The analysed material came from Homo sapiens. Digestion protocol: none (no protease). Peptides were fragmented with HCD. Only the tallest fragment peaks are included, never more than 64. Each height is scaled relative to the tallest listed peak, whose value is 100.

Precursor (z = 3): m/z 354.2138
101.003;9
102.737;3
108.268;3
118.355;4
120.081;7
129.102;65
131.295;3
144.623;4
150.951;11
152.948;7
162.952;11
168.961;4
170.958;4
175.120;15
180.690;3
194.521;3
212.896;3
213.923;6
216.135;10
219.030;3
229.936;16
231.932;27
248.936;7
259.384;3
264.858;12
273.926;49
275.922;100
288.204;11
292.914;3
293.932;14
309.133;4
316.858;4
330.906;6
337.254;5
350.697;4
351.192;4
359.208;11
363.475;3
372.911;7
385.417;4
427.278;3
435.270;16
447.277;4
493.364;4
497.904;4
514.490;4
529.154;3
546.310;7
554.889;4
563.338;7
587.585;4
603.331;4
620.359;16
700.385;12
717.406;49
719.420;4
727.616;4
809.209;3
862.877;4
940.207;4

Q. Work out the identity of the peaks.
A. y1 = 175.12 | y2 = 288.20 | y3 = 435.27 | y4 = 563.34 | y5 = 620.36 | y6 = 717.41 | y6 2+ = 359.21 | b2 = 216.14 | y4-NH3 = 546.31 | y5-NH3 = 603.33 | y6-NH3 = 700.39 | y6-NH3 2+ = 350.70 | imm. F = 120.08

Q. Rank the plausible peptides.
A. KSKPGQFIR, high, 99%

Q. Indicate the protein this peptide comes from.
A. Na(+)/H(+) exchange regulatory cofactor NHE-RF1 (NHERF1, O14745), residues 172 to 180.

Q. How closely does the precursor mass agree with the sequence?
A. The calculated m/z is 354.2136, so the error is +0.6 ppm.